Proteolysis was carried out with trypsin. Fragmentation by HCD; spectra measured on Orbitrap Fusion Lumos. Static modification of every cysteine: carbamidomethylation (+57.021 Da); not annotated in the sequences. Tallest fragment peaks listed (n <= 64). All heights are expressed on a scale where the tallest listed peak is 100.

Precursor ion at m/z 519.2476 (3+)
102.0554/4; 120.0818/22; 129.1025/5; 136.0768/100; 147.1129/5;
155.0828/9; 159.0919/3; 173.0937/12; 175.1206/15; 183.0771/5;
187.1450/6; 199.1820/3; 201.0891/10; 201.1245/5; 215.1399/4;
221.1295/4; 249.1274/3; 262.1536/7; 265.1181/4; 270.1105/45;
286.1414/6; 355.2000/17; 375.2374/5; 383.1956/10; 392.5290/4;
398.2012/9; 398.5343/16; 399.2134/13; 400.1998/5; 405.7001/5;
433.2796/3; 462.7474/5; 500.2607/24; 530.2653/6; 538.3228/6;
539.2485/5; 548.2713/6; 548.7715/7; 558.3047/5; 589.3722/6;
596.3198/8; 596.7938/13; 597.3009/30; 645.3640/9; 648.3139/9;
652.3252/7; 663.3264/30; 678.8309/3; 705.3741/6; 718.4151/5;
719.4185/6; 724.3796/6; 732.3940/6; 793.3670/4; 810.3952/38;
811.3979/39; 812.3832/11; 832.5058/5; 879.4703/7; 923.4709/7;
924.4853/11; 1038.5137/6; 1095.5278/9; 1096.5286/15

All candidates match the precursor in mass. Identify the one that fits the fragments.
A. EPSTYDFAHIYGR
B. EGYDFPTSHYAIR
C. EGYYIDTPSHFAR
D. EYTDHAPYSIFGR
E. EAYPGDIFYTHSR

Candidate E.

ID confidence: high
Assignments:
y1 175.12
y2 262.15
y3 399.21
y4 500.26
y5 663.33
y6 810.40
y6^2 405.70
y7 923.47
y8 1038.51
y9 1095.53
y9^2 548.27
y10^2 596.79
y10^3 398.20
b2 201.09
y6-17 793.37
b2-18 183.08
a1 102.06
a2 173.09
internal PG 155.08
internal YT 265.12
internal PGD 270.11
internal GDI 286.14
internal PGDI 383.20
internal PGDIF 530.27
Imm-F 120.08
Imm-Y 136.08
y9^2+i 548.77
y6+i 811.40